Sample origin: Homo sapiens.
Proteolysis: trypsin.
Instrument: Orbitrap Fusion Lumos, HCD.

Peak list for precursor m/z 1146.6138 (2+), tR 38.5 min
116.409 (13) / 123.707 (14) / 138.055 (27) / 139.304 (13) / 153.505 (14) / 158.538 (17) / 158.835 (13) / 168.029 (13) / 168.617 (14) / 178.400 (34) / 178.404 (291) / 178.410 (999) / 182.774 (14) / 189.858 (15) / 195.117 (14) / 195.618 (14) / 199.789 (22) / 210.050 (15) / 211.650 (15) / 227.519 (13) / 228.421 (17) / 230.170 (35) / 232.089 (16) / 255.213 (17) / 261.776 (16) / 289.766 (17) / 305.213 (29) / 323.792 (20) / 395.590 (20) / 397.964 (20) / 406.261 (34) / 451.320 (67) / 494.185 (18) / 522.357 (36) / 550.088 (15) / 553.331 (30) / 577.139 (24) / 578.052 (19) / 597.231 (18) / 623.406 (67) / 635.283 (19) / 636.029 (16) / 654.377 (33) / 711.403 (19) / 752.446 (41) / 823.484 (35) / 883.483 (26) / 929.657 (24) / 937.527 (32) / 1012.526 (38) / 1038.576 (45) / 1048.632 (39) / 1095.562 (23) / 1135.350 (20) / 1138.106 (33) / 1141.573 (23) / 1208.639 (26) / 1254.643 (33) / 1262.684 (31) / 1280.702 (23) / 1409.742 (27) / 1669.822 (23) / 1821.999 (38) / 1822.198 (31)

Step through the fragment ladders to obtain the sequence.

The precursor appears at m/z 1146.6138 with charge 2+; its neutral mass is 2291.213 Da.

y ladder, read from the C-terminal end, beginning with water plus a proton (19.018):
y1 451.320: +432.302 = K(+304.21)
y2 522.357: +71.037 = A
y3 623.406: +101.049 = T
y4 752.446: +129.040 = E
y5 823.484: +71.038 = A
y6 937.527: +114.043 = N
y7 1038.576: +101.049 = T
y9 1280.702: +242.126 = tentatively E + L/I, order unknown
y10 1409.742: +129.040 = E
What is left from the last y ion to MH+: 882.48 = an open gap

Stepping through the b ions from the N-terminus, beginning from a proton (1.007):
b1 406.261: +405.254 = T with the terminal +304.21
b2 553.331: +147.070 = F
b3 654.377: +101.046 = T
b5 883.483: +229.106 = tentatively Q + T, order unknown
b6 1012.526: +129.043 = E
b7 1141.573: +129.047 = a gap consistent with E
b8 1254.643: +113.070 = L/I
b? 1669.822: +415.179 = an open gap
From the last b ion up to MH+ less water: 604.39 = an open gap

Partial sequence: [TMTpro]-TFT(229.106 Da)E(129.047 Da)LTNAETAK[TMTpro]. Mass does not tell L from I, so L stands for either.

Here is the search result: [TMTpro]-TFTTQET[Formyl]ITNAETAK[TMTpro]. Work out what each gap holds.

Gap 229.106 -> TQ (229.106)
Gap 129.047 -> T[Formyl] (129.043)
Its calculated mass is 2291.214 Da, and the precursor gives 2291.213.

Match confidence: probable
Annotated peaks:
451.32	y1
522.36	y2
623.41	y3
752.45	y4
823.48	y5
937.53	y6
1038.58	y7
1280.70	y9
1409.74	y10
406.26	b1
553.33	b2
654.38	b3
883.48	b5
1012.53	b6
1141.57	b7
1254.64	b8
1669.82	b12
1262.68	y9-18
1138.11	p-17^2+
305.21	whole tag